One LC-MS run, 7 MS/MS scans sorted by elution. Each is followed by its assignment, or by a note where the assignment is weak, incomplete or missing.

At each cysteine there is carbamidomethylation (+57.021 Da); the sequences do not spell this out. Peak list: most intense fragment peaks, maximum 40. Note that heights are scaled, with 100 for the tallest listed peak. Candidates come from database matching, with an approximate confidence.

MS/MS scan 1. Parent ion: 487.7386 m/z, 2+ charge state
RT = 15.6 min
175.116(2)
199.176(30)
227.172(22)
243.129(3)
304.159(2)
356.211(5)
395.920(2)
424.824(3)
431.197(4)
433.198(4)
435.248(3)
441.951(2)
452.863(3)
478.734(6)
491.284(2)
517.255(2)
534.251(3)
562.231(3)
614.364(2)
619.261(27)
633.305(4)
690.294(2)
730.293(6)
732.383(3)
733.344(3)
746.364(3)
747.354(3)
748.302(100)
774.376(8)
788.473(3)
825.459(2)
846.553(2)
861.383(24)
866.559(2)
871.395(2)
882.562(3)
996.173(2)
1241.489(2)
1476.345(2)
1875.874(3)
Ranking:
#1 LLEGEEER: 0.98
Molecular formula: C40H67N11O17 | Matched intensity: 77% | Precursor neutral mass: 973.463 Da | Order taken from the database: none
Peak annotations: 175.116 is y1 | 199.176 is a2 | 227.172 is b2 | 243.129 is internal LE | 304.159 is y2 | 356.211 is b3 | 431.197 is y7(2+) | 433.198 is y3 | 478.734 is precursor-18(2+) | 562.231 is y4 | 619.261 is y5 | 730.293 is y6-18 | 748.302 is y6 | 861.383 is y7

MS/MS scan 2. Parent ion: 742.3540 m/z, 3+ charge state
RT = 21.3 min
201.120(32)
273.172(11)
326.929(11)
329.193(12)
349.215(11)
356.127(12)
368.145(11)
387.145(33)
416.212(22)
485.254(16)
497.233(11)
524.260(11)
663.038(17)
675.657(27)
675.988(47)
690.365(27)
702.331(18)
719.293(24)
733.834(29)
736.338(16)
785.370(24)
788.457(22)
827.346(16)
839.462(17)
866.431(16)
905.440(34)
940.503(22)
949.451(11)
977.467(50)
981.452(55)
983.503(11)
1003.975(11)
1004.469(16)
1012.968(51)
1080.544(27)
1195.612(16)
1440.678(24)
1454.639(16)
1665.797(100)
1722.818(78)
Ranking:
#1 SLAGSSGPGATSGPSGDHSELVVR: 0.90
Molecular formula: C91H149N29O36 | Matched intensity: 58% | Protein: Elongation factor 1-delta (Cadr_000022939, A0A5N4CG34) | Position in protein: 418-441 | Precursor neutral mass: 2224.040 Da | Order taken from the database: S1-L2, G4-S5, P8-A10, T11-G13, P14-D17, H18-R24
Peak annotations: 201.120 is b2 | 416.212 is b5 | 675.657 is y22(3+) | 675.988 is y22(3+) 13C | 736.338 is precursor-18(3+) | 785.370 is b10 | 839.462 is y7 | 905.440 is y19(2+) | 977.467 is y21(2+) | 1003.975 is y22-18(2+) | 1004.469 is y22-17(2+) | 1012.968 is y22(2+) | 1080.544 is y10-18 | 1195.612 is y11 | 1440.678 is y14 | 1665.797 is y17 | 1722.818 is y18

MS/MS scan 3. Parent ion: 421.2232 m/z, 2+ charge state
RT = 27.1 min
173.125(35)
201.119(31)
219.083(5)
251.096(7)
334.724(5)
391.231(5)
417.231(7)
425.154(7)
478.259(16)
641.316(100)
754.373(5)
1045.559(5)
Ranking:
#1 SLYSMIK: 0.75
Precursor neutral mass: 840.432 Da
Peak annotations: 173.125 is a2 | 201.119 is b2 | 219.083 is internal SM | 391.231 is y3 | 478.259 is y4 | 641.316 is y5

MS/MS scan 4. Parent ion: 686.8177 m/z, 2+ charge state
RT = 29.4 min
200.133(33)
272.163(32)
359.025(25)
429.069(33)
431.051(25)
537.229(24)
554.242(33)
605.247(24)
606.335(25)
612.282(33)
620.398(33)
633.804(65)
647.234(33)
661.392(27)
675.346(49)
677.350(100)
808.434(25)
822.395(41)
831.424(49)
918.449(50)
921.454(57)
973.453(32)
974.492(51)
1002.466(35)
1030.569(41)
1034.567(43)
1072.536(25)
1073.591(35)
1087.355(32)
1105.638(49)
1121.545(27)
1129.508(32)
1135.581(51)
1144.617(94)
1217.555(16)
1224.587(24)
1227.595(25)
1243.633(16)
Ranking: unknown
Precursor neutral mass: 1371.621 Da

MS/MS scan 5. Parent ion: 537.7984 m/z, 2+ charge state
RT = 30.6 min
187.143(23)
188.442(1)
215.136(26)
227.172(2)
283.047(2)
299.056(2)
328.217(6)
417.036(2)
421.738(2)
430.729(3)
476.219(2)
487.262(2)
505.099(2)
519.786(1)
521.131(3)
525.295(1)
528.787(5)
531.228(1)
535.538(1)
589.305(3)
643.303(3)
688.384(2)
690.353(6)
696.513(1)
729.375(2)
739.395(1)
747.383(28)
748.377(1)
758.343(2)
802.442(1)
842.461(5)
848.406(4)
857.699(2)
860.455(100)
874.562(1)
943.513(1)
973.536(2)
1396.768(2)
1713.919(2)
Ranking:
#1 TLLGTLEEAK: 0.99
Molecular formula: C47H83N11O17 | Matched intensity: 84% | Protein: Clusterin (Clusterin, A0A5N4CB25) | Position in protein: 68-77 | Precursor neutral mass: 1073.582 Da | Order taken from the database: E7-K10
Peak annotations: 187.143 is a2 | 215.136 is b2 | 227.172 is internal LL | 328.217 is b3 | 430.729 is y8(2+) | 476.219 is y4 | 487.262 is y9(2+) | 528.787 is precursor-18(2+) | 589.305 is y5 | 690.353 is y6 | 729.375 is y7-18 | 747.383 is y7 | 748.377 is y7 13C | 842.461 is y8-18 | 860.455 is y8 | 973.536 is y9

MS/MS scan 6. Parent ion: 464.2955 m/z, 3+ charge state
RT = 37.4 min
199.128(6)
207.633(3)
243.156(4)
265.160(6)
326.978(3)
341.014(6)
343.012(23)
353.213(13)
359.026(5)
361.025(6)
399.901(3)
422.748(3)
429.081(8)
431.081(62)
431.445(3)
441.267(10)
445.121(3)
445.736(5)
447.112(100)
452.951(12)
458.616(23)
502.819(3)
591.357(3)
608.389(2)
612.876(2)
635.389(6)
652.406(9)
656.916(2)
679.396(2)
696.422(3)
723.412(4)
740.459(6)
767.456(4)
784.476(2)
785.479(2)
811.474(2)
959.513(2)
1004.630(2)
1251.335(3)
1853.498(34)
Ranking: not identified
Precursor neutral mass: 1389.865 Da

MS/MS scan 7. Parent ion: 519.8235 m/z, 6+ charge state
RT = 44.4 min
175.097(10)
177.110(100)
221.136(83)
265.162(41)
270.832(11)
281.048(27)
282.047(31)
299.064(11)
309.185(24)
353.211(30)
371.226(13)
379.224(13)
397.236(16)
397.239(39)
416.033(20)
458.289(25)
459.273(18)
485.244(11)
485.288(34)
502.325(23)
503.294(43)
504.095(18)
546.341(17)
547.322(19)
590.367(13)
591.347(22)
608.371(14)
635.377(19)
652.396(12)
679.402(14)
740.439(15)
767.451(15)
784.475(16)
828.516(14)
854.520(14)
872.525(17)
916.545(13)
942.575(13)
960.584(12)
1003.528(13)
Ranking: none found
Precursor neutral mass: 3112.897 Da

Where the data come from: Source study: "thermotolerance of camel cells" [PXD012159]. This sample is of Camelus dromedarius origin. Protein extraction, in-solution trypsin digestion and C18 clean-up; LC-MS/MS on a TripleTOF 5600. The sample: material: cells. Protease used: trypsin. Spectra from TripleTOF 5600.